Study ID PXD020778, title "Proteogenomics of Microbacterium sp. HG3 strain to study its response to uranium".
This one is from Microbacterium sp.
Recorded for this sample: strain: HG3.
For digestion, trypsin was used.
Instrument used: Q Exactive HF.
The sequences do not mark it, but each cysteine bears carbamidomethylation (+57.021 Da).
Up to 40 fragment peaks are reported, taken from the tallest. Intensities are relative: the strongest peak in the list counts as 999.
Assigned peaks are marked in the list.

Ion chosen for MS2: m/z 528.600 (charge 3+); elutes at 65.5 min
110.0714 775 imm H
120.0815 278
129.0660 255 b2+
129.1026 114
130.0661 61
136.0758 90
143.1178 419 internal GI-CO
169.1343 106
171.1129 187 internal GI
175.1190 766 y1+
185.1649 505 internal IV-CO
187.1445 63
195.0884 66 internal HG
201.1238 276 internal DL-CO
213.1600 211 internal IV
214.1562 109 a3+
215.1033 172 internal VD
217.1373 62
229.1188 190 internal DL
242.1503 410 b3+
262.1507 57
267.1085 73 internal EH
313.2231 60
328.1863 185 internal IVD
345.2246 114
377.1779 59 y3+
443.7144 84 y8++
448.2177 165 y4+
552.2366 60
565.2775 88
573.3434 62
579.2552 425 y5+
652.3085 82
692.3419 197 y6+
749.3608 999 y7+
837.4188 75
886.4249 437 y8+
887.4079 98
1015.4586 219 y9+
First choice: AGIVDLEHGIMASDR
Estimated confidence: 0.99
Molecular formula: C66H110N20O23S; Matched intensity: 83%; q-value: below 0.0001; Measured neutral mass: 1582.778 Da; Order not fixed by the main ion series: A1-G2, V4-L6, S13-D14